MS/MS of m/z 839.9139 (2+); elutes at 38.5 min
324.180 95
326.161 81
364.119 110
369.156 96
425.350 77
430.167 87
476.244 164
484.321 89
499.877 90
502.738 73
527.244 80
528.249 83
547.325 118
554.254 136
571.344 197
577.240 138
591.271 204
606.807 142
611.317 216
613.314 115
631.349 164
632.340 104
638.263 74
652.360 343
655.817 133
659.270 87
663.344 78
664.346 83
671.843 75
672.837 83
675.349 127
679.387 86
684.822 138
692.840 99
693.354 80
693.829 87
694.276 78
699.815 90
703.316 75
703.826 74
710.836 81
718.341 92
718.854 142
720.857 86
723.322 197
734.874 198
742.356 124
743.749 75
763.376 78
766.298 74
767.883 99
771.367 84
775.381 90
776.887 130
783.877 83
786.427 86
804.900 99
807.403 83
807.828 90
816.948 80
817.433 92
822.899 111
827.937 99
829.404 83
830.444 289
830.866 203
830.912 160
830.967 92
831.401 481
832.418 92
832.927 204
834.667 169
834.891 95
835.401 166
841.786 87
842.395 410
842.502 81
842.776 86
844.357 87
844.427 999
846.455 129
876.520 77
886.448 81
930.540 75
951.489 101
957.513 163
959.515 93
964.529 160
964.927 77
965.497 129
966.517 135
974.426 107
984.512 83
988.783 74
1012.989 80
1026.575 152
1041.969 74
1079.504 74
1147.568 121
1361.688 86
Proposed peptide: KAFEDMLPESVAWR
Posterior probability: 0.90
Elemental formula: C76H115N19O22S | Mass error: -3.1 ppm | Share of listed intensity explained: 19% | Bond coverage: 4 of 13
Ion assignments: {"476.244": "b4", "591.271": "b5", "807.403": "a7", "830.912": "precursor-H2O++", "831.401": "precursor-NH3++", "835.401": "b7", "844.427": "y7", "957.513": "y8"}

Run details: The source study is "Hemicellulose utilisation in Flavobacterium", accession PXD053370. The sample is from Flavobacterium sp. F52. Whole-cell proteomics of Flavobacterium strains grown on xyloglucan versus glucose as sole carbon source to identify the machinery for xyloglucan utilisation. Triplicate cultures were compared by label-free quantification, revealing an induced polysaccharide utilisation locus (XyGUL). Sample conditions: strain: DSM2064 (UW101); material: whole cells; medium: minimal A medium with xyloglucan. Digest: trypsin. Instrument = Orbitrap Fusion.